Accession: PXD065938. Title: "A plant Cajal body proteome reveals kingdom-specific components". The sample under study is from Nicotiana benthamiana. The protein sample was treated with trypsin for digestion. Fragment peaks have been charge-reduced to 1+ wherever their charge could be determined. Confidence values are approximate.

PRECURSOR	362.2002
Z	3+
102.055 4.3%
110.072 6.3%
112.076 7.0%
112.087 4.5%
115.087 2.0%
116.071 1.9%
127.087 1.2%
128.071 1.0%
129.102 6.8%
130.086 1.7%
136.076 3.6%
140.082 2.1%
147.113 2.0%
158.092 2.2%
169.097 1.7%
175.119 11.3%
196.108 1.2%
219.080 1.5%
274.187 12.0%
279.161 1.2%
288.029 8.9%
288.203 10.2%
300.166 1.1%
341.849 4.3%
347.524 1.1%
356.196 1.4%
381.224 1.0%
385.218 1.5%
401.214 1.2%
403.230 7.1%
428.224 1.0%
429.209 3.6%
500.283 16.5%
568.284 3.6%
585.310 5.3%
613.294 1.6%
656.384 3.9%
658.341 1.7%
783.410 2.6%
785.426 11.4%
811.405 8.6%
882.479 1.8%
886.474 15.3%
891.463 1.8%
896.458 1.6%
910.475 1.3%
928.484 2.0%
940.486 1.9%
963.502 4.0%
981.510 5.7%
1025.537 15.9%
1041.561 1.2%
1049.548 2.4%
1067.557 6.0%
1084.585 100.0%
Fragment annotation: {"y1 +R": 175.119, "y2 +V": 274.187, "y3 +E": 403.230, "y4 +P": 500.283, "y5 +R": 656.384, "y6 +E": 785.426, "y7 +T": 886.474, "b2 +(ac)-RT": 300.166, "b3 +E": 429.209, "b4 +R": 585.310, "b6 +PE": 811.405, "b7 +V": 910.475, "y1-NH3": 158.092, "y3-H2O": 385.218, "b4-NH3": 568.284, "a3": 401.214, "a6": 783.410, "a7": 882.479, "prec-H2O³⁺": 356.196, "prec": 1084.585, "E immonium": 102.055, "R-NH3 immonium": 112.087}
Call: (ac)-RTERPEVR, probability 85%
PTMs: acetylation on the N-terminus; Formula: C44H77N17O15; Theoretical neutral mass: 1083.5785 Da; Mass error: +0.2 ppm; Share of listed intensity explained: 66%; Cleavages seen: 7 of 7; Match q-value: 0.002; Precursor neutral mass: 1083.579 Da; Residues the ladder does not order: none